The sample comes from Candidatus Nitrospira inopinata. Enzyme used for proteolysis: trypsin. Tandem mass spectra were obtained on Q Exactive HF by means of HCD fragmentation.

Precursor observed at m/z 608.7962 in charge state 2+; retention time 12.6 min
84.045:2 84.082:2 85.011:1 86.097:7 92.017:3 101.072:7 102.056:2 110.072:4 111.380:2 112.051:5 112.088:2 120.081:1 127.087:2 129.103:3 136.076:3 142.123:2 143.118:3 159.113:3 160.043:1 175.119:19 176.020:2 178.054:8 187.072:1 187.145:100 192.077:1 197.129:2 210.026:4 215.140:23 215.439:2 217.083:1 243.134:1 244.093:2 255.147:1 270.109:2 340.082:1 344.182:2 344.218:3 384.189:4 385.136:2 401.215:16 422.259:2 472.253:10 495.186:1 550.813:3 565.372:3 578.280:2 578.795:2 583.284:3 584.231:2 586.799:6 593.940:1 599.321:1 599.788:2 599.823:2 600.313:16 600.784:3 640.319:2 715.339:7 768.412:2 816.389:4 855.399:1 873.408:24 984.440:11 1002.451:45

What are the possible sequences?
1) TIEGTDQAPER, probability 0.99

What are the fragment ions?
- y1, 175.119
- y3, 401.215
- y4, 472.253
- y5, 600.313
- y6, 715.339
- y8, 873.408
- y9, 1002.451
- b2, 215.140
- b3, 344.182
- y3-NH3, 384.189
- y5-NH3, 583.284
- y8-H2O, 855.399
- y9-H2O, 984.440
- b2-H2O, 197.129
- a2, 187.145
- parent-H2O++, 599.788
- int. EG, 187.072
- int. TD, 217.083
- int. IE, 243.134
- int. DQ, 244.093
- imm E-H2O, 84.045
- imm L/I, 86.097
- imm Q, 101.072
- imm E, 102.056
- imm R-NH3, 112.088

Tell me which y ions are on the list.
y1, y3, y4, y5, y6, y8 and y9.

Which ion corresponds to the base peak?
The peak at m/z 187.145 comes from a2, that is, the first 2 residues (TI), charge 1+, minus CO.

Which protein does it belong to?
TPM domain-containing protein (NITINOP_1457, A0A0S4KT19), residues 173 to 183.